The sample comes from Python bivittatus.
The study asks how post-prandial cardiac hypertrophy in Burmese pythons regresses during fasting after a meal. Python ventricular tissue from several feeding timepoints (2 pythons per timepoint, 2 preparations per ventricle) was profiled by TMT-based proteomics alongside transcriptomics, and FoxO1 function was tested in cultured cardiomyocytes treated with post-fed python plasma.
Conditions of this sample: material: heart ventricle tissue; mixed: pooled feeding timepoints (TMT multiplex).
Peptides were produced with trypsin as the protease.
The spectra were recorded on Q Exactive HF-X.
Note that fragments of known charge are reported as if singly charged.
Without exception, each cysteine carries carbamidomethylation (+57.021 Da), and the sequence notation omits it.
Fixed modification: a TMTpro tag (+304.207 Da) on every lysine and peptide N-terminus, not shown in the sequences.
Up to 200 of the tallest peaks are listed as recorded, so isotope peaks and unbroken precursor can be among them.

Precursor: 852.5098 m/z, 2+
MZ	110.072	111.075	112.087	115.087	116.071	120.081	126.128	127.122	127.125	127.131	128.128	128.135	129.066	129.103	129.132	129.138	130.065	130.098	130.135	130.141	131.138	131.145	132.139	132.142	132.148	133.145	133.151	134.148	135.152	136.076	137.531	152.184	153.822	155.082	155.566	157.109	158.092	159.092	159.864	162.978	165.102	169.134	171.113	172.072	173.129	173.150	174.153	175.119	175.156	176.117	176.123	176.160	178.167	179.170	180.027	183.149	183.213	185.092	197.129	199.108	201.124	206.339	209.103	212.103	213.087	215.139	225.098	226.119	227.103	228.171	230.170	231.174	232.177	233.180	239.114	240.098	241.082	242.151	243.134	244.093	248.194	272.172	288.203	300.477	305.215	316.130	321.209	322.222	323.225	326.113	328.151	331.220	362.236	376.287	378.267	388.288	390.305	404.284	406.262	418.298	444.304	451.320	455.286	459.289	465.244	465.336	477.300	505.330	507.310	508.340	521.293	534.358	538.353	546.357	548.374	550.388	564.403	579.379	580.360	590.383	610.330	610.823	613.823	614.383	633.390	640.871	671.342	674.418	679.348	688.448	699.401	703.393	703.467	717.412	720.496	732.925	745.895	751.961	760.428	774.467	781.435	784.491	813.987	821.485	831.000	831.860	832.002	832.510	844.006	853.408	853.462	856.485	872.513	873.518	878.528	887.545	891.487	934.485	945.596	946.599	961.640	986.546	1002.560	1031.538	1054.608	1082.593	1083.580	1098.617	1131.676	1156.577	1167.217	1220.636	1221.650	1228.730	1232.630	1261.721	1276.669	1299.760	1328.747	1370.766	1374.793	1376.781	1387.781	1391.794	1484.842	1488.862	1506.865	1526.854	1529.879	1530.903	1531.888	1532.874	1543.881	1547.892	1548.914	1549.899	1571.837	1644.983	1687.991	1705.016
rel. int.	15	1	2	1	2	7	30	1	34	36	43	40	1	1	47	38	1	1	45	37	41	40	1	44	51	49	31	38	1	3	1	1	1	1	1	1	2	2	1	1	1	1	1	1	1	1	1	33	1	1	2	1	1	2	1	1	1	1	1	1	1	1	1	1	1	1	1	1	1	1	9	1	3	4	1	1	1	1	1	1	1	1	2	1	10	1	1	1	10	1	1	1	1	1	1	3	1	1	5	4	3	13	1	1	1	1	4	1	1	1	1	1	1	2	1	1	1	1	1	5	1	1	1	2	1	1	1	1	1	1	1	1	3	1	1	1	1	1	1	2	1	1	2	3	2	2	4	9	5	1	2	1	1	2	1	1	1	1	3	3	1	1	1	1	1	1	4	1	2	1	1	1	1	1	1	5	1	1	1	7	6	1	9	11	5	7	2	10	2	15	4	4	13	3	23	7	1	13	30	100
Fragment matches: [(112.087, "Imm-R-NH3"), (126.128, "reporter"), (127.122, "reporter"), (127.125, "reporter"), (127.131, "reporter"), (128.128, "reporter"), (128.135, "reporter"), (129.132, "reporter"), (129.138, "reporter"), (130.135, "reporter"), (130.141, "reporter"), (131.138, "reporter"), (131.145, "reporter"), (132.139, "reporter"), (132.142, "reporter"), (132.148, "reporter"), (133.145, "reporter"), (133.151, "reporter"), (134.148, "reporter"), (135.152, "reporter"), (157.109, "y1-H2O"), (158.092, "y1-NH3"), (159.092, "Imm-W"), (175.119, "y1"), (176.123, "y1 isotope"), (305.215, "cleaved tag"), (331.220, "y2"), (378.267, "a1"), (406.262, "b1"), (444.304, "y3"), (459.289, "b2-H2O"), (477.300, "b2"), (590.383, "b3"), (640.871, "y10-H2O++"), (703.467, "b4"), (832.510, "b5"), (872.513, "y6"), (945.596, "b6"), (946.599, "b6 isotope"), (1131.676, "b7")]
Suggested sequence: TALLELWELRR
How sure: secure, 99%
Elemental formula: C72[13C]7H131N19[15N]2O20 | Calculated mass: 1703.0055 Da | Error: -0.3 ppm | Intensity explained: 61% | Protein match: Spectrin alpha chain, non-erythrocytic 1 (SPTAN1, A0A9F2WB58) | Residues: 462-472